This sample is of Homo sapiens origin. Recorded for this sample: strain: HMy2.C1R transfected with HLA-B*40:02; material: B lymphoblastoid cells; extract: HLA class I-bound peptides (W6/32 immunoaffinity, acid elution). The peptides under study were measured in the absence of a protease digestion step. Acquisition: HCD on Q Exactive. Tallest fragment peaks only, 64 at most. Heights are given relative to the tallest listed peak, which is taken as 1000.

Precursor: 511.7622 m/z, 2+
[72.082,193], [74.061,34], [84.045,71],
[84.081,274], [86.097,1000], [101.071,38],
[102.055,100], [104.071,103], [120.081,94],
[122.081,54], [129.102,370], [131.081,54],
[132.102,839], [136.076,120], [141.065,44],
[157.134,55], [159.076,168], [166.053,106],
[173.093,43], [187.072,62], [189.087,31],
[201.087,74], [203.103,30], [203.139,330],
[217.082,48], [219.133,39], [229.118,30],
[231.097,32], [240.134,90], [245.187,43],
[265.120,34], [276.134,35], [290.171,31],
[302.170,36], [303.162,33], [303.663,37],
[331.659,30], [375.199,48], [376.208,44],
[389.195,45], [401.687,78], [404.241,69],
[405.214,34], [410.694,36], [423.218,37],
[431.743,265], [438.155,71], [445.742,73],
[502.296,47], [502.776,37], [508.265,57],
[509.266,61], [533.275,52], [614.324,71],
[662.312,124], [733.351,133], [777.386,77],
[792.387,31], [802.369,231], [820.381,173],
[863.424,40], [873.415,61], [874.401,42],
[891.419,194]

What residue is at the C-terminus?
The residue is leucine or isoleucine (L/I).

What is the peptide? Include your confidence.
1) KEFQEASAL, confident, 99%

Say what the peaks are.
132.10 -> y1 | 203.14 -> y2 | 290.17 -> y3 | 405.21 -> b3 | 533.28 -> b4 | 662.31 -> b5 | 331.66 -> b5++ | 733.35 -> b6 | 820.38 -> b7 | 410.69 -> b7++ | 891.42 -> b8 | 240.13 -> b2-H2O | 802.37 -> b7-H2O | 401.69 -> b7-H2O++ | 873.42 -> b8-H2O | 874.40 -> b8-NH3 | 792.39 -> a7 | 863.42 -> a8 | 131.08 -> AS-CO internal | 141.07 -> AS-H2O internal | 159.08 -> AS internal | 173.09 -> EA-CO internal | 201.09 -> EA internal | 276.13 -> FQ internal | 84.05 -> imm. E-H2O | 84.08 -> imm. K-NH3 | 86.10 -> imm. L/I | 101.07 -> imm. Q | 102.06 -> imm. E | 120.08 -> imm. F

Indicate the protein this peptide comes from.
G-protein coupled receptor 35 (GPR35, Q9HC97), residues 281 to 289.

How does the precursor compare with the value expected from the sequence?
Theoretical m/z 511.7613; mass error +1.8 ppm.

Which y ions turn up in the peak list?
y1, y2 and y3.